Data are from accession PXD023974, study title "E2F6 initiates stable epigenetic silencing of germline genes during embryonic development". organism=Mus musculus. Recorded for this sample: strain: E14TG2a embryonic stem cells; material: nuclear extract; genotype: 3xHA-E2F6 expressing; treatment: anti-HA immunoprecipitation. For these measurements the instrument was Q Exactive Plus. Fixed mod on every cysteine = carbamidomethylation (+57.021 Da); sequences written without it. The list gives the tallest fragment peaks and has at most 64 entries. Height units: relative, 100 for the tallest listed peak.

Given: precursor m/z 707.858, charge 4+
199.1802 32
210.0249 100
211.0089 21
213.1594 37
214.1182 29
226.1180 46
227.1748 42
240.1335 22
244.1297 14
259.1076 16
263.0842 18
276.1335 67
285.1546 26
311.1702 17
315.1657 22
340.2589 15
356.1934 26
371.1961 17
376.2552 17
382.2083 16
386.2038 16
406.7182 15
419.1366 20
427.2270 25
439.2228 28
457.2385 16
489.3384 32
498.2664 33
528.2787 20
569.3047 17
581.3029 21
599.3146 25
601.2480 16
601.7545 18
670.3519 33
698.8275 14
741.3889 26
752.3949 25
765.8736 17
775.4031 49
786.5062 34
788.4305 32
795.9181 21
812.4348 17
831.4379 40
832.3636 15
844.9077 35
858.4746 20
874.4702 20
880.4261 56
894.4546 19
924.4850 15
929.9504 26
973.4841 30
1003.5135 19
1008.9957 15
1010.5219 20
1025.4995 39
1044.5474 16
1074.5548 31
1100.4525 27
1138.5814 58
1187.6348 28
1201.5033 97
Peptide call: ATAAAAAAAAAASVASASSSSTAGS[Phospho]PTVLTKK 0.70; else ATAAAAAAAAAASVASASSSS[Phospho]TAGSPTVLTKK 0.05; else ATAAAAAAAAAASVASASSS[Phospho]STAGSPTVLTKK 0.05; else ATAAAAAAAAAASVASASS[Phospho]SSTAGSPTVLTKK 0.05
Observed mass: 2827.403 Da
Fragment annotation for the leading candidate: 214.1182 int(AAA), 226.1180 b(3)-H2O, 244.1297 b(3), 285.1546 int(AAAA), 315.1657 b(4), 376.2552 y(3), 386.2038 b(5), 457.2385 b(6), 489.3384 y(4), 528.2787 b(7), 581.3029 b(8)-H2O, 599.3146 b(8), 670.3519 b(9), 741.3889 b(10), 765.8736 y(15)++, 786.5062 y(7), 795.9181 y(17)-H3PO4++, 831.4379 y(18)-H3PO4++, 844.9077 y(17)++, 880.4261 y(18)++, 924.4850 y(20)-H3PO4++, 973.4841 y(20)++, 1008.9957 y(21)++, 1010.5219 y(9)